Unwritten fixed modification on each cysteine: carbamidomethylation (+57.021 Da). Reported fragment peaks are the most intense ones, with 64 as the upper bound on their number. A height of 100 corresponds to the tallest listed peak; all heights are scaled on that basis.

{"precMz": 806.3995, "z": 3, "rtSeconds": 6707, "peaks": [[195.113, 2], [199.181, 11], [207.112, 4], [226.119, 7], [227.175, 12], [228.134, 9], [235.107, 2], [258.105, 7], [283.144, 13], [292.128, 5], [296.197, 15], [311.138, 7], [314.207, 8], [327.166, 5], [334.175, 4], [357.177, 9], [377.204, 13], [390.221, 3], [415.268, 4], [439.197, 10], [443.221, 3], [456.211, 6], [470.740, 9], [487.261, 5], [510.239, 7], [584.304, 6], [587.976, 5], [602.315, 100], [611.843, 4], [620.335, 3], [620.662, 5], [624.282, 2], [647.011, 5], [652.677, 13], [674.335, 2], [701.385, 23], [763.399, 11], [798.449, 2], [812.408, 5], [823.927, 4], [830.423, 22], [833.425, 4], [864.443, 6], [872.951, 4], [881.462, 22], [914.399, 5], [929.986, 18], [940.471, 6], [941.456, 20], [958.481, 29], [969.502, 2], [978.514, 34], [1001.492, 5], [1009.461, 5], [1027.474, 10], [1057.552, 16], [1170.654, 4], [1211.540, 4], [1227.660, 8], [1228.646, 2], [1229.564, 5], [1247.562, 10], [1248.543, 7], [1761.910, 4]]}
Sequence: FYQASTSELYGLVQEVPQTEK (confidence 99%)
Chemical formula: C109H165N25O37
Precursor error: -1.3 ppm
Bonds covered: 13 of 20
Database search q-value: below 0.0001
Source protein: GDP-mannose 4,6-dehydratase (NEMVEDRAFT_v1g248392, A7T0R9)
Organism: Nematostella vectensis
Precursor neutral mass: 2416.177 Da
Fragment ions: {"internal PQ": 226.12, "internal VQ": 228.13, "a2": 283.14, "internal YQ": 292.13, "b2": 311.14, "internal PQT": 327.17, "internal LYG": 334.18, "internal VQE": 357.18, "y3": 377.20, "b3": 439.20, "internal PQTE": 456.21, "y8-H2O++": 470.74, "b4": 510.24, "y5-H2O": 584.30, "y5": 602.32, "y6": 701.39, "y7-H2O": 812.41, "y7": 830.42, "b8": 914.40, "y8-H2O": 940.47, "y8-NH3": 941.46, "y8": 958.48, "b9-H2O": 1009.46, "b9": 1027.47, "y9": 1057.55, "y10": 1170.65, "y11": 1227.66, "b11-H2O": 1229.56, "b11": 1247.56}

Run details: The sample originates from Nematostella vectensis. Digestion enzyme: trypsin. The measurements used Q Exactive as the mass spectrometer and HCD for fragmentation.